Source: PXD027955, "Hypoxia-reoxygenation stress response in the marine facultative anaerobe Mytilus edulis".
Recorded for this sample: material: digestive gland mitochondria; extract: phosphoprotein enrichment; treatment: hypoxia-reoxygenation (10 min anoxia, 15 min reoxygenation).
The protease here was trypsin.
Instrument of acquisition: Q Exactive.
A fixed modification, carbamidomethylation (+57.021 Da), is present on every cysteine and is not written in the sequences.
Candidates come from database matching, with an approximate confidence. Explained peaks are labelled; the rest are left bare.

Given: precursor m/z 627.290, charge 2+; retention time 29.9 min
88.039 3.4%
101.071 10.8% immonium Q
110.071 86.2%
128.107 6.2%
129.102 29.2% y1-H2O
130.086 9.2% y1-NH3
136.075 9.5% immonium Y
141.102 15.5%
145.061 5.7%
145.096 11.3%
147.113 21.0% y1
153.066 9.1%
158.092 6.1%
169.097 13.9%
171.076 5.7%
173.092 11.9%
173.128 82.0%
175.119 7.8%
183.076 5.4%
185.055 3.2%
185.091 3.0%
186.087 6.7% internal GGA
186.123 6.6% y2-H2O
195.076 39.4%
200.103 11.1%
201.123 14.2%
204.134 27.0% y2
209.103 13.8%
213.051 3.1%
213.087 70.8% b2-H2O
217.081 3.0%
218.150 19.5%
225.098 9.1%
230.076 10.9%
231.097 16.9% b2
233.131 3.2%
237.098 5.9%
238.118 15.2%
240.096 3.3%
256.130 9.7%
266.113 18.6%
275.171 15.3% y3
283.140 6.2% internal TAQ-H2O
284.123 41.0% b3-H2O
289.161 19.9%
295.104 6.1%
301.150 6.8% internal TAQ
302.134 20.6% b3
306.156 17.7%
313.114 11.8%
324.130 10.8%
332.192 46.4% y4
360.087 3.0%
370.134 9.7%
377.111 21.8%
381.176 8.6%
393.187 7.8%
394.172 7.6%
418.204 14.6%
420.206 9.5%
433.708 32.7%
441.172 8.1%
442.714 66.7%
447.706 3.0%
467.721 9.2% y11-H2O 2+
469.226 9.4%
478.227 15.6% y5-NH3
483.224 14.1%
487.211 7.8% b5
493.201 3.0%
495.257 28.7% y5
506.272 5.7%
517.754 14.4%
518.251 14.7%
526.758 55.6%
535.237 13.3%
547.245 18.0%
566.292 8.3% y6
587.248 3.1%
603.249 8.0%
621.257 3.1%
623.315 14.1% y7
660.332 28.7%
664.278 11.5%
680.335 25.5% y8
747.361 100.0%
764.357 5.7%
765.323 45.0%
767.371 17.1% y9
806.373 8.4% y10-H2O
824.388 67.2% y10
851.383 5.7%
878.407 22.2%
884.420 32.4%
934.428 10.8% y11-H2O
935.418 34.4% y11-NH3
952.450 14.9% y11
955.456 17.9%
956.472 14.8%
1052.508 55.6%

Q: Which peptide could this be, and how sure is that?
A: {"(+42.01)-STAQGSGGAYGAGK": "very strong, 99%"}
Likely co-fragmented peptide: SIPAHSLEEGGR/2 at m/z 626.82, with y1 175.119, b2 201.123, y3 289.161, y4 418.204, b5 506.272, y5 547.245, y6 660.332, y7 747.361, y8 884.420, y9 955.456, y10 1052.508